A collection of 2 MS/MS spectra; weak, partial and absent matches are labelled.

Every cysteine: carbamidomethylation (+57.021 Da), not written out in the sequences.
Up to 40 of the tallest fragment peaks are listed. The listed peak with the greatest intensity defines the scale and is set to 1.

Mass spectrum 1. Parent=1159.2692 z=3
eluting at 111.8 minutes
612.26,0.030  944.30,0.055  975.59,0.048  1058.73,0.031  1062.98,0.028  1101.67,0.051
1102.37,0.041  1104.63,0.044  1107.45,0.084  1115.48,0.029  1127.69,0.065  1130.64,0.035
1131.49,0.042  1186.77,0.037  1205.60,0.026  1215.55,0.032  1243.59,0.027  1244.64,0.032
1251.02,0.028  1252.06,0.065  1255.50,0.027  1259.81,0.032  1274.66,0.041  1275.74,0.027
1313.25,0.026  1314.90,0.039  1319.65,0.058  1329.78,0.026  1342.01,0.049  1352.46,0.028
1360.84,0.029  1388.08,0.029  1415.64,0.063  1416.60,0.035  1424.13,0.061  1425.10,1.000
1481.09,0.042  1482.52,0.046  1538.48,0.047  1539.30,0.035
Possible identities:
* SAGWNIPIGTLLHRGAIEWEGIESGSVEQAVAK	45%
* SAGWNIPIGTLIHRGAIEWEGIESGSVEQAVAK	45%
Marked peaks (best match):
y10 975.59
y11 1104.63
y13 1274.66
y20^2+ 1058.73
b13 1360.84
b20^2+ 1101.67
b22^2+ 1186.77
y13 M+1 1275.74

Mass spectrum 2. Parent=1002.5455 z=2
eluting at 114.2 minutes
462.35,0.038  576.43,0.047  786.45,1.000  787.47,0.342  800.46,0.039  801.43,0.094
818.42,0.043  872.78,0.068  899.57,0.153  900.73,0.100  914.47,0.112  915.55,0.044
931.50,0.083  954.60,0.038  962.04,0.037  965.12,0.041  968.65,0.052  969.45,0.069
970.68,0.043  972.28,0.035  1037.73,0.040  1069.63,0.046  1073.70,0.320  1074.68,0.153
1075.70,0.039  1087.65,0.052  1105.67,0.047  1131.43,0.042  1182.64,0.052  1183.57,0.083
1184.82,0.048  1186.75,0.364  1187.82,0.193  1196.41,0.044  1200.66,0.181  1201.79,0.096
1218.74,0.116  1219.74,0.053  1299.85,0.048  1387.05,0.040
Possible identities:
* LFQDNSILSSLPLNSLSR	99%
PTMs: none | Monoisotopic mass: 2003.0688 Da | Precursor mass error: +3.8 ppm | Share of listed intensity explained: 85% | Backbone bonds with an ion: 8 of 17
Marked peaks:
y4 462.35
y5 576.43
y7 786.45
y8 899.57
y10 1073.70
y11 1186.75
y12 1299.85
y16^2+ 872.78
b7 818.42
b8 931.50
b10 1105.67
b11 1218.74
y9-H2O 968.65
b7-H2O 800.46
b7-NH3 801.43
b8-NH3 914.47
b10-H2O 1087.65
b11-H2O 1200.66
y7 M+1 787.47
y8 M+1 900.73
b8-NH3 M+1 915.55
y10 M+1 1074.68
y11 M+1 1187.82
b11-H2O M+1 1201.79
b11 M+1 1219.74

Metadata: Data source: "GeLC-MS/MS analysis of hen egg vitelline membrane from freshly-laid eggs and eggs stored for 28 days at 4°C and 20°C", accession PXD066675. Taxon: Gallus gallus. The study asks how the proteome of the hen egg vitelline membrane changes during 28 days of egg storage at 4 °C and at 20 °C. Membranes from freshly laid eggs and from stored eggs were pooled (six pools of four eggs per condition) and analysed by label-free GeLC-MS/MS in technical triplicate. The sample was digested using trypsin. Tandem mass spectra were obtained on LTQ Orbitrap Velos. Expect fragment mass errors of up to 0.5 m/z.